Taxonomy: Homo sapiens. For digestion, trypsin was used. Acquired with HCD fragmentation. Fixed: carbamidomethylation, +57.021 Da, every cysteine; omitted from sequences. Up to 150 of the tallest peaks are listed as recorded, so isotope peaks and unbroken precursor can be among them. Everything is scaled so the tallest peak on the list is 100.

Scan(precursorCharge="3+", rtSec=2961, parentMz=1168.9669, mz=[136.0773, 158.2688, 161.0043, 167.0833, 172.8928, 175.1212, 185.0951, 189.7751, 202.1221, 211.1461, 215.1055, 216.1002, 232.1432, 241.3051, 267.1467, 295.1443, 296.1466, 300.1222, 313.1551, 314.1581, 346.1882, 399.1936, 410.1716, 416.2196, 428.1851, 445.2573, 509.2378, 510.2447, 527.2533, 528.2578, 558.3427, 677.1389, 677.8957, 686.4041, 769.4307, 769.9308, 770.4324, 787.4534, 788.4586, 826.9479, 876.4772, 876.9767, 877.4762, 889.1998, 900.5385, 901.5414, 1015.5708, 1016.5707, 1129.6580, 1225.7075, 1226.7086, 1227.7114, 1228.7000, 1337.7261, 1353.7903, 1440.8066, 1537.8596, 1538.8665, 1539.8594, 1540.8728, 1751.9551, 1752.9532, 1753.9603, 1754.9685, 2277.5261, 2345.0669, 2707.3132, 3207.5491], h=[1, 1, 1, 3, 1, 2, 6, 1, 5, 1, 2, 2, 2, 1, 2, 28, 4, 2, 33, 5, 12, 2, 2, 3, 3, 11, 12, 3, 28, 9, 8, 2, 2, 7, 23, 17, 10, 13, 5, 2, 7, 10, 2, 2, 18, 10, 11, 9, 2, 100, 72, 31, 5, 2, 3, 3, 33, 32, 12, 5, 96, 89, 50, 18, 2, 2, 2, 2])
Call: PLSLN[Deamidated]RLQYLIDLGRVDPSQPIDLTQLVNGR
Chance of being right: 0.35
Lower-ranked matches: PLSLNRLQYLIDLGRVDPSQPIDLTQLVNGR picked at isotope +1 0.35; PLSLNRLQ[Deamidated]YLIDLGRVDPSQPIDLTQLVNGR 0.20
From protein: Large ribosomal subunit protein uL15m (MRPL15, Q9P015)
Residues: 95-125
Protein's organism: Homo sapiens
Labelled peaks, taking the likeliest candidate:
- 1225.71: y11+
- 1751.96: y16+
- 1752.95: y16+ isotope
- 1226.71: y11+ isotope
- 1753.96: y16+ 2nd isotope
- 313.16: int PSQ
- 1537.86: y14+
- 1538.87: y14+ isotope
- 1227.71: y11+ 2nd isotope
- 295.14: int PSQ-H2O
- 769.43: y14++
- 1754.97: y16+ 3rd isotope
- 900.54: y8+
- 769.93: y14++ isotope
- 787.45: y7+
- 1539.86: y14+ 2nd isotope
- 346.19: y3+
- 445.26: y4+
- 1015.57: y9+
- 876.98: y16++ isotope
- 770.43: y14++ 2nd isotope
- 901.54: y8+ isotope
- 1016.57: y9+ isotope
- 558.34: y5+
- 686.40: y6+
- 876.48: y16++
- 185.10: int PS
- 788.46: y7+ isotope
- 314.16: int PSQ isotope
- 1540.87: y14+ 3rd isotope
- 296.15: int PSQ-H2O isotope
- 428.19: int DPSQ
- 167.08: int PS-H2O
- 1440.81: y13+
- 399.19: int VDPS
- 877.48: y16++ 2nd isotope
- 826.95: y15++
- 216.10: int SQ
- 232.14: y2+
- 175.12: y1+
- 300.12: int DPS
- 215.11: int VD
- 211.15: b2+
- 136.08: immonium Y